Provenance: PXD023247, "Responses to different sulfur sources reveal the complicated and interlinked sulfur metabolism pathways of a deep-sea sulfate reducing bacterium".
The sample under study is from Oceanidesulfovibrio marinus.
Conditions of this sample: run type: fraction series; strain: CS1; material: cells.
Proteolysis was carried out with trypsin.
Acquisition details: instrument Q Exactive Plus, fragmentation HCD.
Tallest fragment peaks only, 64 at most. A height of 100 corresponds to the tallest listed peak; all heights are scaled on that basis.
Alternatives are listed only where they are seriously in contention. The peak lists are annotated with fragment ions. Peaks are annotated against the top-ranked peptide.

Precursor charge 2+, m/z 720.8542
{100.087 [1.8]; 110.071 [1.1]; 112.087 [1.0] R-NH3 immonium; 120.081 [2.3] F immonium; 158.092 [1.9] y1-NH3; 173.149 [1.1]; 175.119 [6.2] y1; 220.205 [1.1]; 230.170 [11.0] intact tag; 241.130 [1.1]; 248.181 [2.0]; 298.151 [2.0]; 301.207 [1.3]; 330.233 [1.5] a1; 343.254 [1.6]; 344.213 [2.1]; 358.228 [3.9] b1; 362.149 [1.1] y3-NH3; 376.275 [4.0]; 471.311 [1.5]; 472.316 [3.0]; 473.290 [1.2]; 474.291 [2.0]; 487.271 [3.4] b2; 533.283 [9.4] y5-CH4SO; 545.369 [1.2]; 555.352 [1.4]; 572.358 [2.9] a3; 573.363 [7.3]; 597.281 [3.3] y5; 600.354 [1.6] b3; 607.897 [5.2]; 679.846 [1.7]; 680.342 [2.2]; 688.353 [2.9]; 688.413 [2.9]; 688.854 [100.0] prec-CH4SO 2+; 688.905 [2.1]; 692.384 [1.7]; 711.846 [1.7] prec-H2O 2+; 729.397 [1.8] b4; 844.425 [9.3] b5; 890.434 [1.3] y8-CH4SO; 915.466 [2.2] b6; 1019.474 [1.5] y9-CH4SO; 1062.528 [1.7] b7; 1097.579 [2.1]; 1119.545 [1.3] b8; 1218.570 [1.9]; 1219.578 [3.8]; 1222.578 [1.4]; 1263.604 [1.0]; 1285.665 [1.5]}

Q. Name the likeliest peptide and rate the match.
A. [TMT6plex]-QELEDAFGM[Oxidation]R [firm, 99%]

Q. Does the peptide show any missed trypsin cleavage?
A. No, none.

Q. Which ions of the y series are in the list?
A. y1 and y5.